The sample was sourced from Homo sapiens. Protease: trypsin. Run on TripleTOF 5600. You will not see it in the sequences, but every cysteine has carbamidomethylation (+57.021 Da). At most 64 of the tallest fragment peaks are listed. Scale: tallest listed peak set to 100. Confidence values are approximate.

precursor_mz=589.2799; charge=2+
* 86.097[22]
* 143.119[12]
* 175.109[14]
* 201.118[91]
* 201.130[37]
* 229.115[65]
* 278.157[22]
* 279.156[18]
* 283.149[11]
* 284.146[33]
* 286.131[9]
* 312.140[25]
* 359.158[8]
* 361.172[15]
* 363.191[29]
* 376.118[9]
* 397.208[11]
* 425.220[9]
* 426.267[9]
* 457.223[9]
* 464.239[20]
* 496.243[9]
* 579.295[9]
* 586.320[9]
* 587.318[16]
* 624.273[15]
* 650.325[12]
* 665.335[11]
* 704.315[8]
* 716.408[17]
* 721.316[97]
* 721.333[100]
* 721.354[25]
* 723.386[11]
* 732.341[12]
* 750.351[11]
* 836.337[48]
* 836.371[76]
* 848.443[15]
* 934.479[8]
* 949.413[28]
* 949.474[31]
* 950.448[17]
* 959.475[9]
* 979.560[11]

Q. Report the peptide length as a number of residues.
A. Number of residues: 10.

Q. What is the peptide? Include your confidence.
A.
1. DLIDPCTSEK (very strong, 99%)

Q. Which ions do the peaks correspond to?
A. y(6) at 721.316 | a(2) at 201.118 | b(2) at 229.115 | y(7) at 836.337 | y(3) at 363.191 | y(8) at 949.413 | imm L/I at 86.097 | y(4) at 464.239 | y(5) at 624.273 | b(4) at 457.223